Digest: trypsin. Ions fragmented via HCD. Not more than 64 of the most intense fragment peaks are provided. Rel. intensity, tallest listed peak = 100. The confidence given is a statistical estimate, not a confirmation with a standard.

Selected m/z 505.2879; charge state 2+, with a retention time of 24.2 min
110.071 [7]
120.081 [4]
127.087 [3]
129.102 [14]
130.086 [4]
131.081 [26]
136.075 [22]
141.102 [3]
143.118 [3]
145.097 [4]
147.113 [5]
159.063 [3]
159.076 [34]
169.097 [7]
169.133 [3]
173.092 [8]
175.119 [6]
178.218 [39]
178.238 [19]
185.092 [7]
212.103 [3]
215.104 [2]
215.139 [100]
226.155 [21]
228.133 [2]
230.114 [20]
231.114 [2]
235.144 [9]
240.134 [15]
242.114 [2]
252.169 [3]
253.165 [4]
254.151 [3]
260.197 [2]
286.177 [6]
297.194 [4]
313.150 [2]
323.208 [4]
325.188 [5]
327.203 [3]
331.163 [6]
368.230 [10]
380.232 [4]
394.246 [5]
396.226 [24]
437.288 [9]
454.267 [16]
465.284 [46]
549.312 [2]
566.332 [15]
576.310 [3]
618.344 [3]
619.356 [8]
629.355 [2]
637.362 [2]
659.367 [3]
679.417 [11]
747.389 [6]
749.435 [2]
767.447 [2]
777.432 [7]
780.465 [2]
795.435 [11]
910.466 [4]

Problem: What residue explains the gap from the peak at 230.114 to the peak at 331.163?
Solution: It works out to 101.049, which fits threonine (T) (residue mass 101.048).

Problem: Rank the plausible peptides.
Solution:
  SAATPKPAAPV: 99%

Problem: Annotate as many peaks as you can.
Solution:
131.081	a2
159.076	b2
212.103	b3-H2O
215.139	y2
230.114	b3
240.134	int(PAA)
286.177	y3
297.194	int(KPA)
313.150	b4-H2O
323.208	int(PKP)
327.203	int(TPK)
331.163	b4
368.230	int(KPAA)
394.246	int(PKPA)
454.267	y5
465.284	int(PKPAA)
679.417	y7
767.447	a9
777.432	b9-H2O
780.465	y8
795.435	b9

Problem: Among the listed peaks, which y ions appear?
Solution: y2, y3, y5, y7 and y8.

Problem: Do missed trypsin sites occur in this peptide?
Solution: None.

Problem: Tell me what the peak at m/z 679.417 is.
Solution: The ion observed at m/z 679.417 is y7. It represents the last 7 residues (PKPAAPV), charge 1+.

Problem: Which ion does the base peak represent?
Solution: Ion: y2. m/z: 215.139. Corresponds to the last 2 residues (PV), charge 1+.